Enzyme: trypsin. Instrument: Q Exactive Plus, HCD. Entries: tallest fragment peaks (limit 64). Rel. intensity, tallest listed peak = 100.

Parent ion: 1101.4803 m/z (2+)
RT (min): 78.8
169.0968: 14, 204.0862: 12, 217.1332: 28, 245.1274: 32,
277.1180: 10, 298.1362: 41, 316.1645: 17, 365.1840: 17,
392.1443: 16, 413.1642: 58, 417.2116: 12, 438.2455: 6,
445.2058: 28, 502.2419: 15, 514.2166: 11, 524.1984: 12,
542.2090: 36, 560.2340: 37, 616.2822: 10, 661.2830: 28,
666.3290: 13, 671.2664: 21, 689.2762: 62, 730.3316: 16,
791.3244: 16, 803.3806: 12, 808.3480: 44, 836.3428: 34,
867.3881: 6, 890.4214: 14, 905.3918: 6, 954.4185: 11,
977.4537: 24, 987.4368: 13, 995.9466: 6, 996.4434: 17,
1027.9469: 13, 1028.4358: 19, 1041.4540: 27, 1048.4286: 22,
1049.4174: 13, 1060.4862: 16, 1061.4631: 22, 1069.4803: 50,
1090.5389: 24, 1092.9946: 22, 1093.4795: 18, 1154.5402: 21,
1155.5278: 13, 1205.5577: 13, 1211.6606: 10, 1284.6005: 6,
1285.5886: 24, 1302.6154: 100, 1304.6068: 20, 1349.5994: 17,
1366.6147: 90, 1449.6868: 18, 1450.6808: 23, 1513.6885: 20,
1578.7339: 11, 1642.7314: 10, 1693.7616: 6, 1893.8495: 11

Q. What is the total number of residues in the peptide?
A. Residue count: 19.

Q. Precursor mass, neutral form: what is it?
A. Multiplying (m/z − 1.00728) by 2 gives a neutral mass of 2200.946 Da.

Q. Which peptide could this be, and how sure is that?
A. {"FPAEDEFPDLSSHNNHM(+15.99)AK": 0.99}

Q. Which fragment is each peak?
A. 169.0968: int. PA | 217.1332: a2 | 245.1274: b2 | 277.1180: int. EF | 316.1645: b3 | 365.1840: y3 | 392.1443: int. DEF | 413.1642: int. PAED | 417.2116: a4 | 438.2455: y4-CH4SO | 445.2058: b4 | 502.2419: y4 | 542.2090: int. PAEDE | 560.2340: b5 | 616.2822: y5 | 661.2830: a6 | 666.3290: y6-CH4SO | 671.2664: b6-H2O | 689.2762: b6 | 730.3316: y6 | 808.3480: a7 | 836.3428: b7 | 867.3881: y7 | 890.4214: y8-CH4SO | 954.4185: y8 | 977.4537: y9-CH4SO | 995.9466: y18-CH4SO²⁺ | 1027.9469: y18²⁺ | 1028.4358: b18²⁺ | 1041.4540: y9 | 1048.4286: b9 | 1069.4803: precursor-CH4SO²⁺ | 1090.5389: y10-CH4SO | 1154.5402: y10 | 1205.5577: y11-CH4SO | 1302.6154: y12-CH4SO | 1349.5994: y12-NH3 | 1366.6147: y12 | 1449.6868: y13-CH4SO | 1450.6808: y13-CH4SO 13C | 1513.6885: y13 | 1578.7339: y14-CH4SO | 1642.7314: y14 | 1693.7616: y15-CH4SO

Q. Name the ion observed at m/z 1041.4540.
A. The peak at m/z 1041.4540 is assigned to y9, which represents the last 9 residues (SSHNNHMAK), charge 1+.

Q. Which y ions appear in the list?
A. y3, y4, y5, y6, y7, y8, y9, y10, y12, y13, y14 and y18.